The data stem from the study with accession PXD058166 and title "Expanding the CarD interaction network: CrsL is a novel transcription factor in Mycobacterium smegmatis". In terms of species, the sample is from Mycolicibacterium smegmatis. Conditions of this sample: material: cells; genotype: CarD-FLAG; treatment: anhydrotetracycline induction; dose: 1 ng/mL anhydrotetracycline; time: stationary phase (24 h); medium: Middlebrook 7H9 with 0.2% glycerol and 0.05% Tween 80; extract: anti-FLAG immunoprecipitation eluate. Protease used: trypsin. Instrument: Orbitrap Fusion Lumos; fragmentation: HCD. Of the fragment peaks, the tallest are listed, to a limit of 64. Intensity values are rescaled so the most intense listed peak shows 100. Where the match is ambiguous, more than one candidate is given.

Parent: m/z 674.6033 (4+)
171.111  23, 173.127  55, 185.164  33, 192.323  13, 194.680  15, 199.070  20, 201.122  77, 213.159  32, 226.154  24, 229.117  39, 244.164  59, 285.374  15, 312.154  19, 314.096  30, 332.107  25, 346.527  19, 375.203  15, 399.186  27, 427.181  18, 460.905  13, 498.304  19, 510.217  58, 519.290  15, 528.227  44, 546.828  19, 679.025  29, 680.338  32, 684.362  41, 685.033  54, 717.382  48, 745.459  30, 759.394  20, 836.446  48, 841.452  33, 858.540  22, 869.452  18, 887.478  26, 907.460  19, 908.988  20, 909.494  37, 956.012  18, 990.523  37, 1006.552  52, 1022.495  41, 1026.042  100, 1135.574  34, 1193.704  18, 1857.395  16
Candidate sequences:
  ESDLTVAYNQMHLTPHLLIFGAPK	firm, 99%
Chemical formula: C123H191N31O35S; Mass error: +0.1 ppm; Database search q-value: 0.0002; Observed mass: 2694.384 Da; Order not shown by the fragments: E1-D3, L4-T5, N9-L13, F20-A22, P23-K24
Annotated peaks:
* 1026.042 = y18++
* 244.164 = y2
* 717.382 = y19+++
* 528.227 = b5-H2O
* 684.362 = y18+++
* 990.523 = y17++
* 909.494 = y16++ iso1
* 314.096 = b3-H2O
* 745.459 = y7
* 332.107 = b3
* 226.154 = y2-H2O
* 858.540 = y8
* 908.988 = y16++
* 199.070 = b2-H2O
* 498.304 = y9++
* 546.828 = y10++
* 1193.704 = y11
* 427.181 = b4-H2O
* 519.290 = y5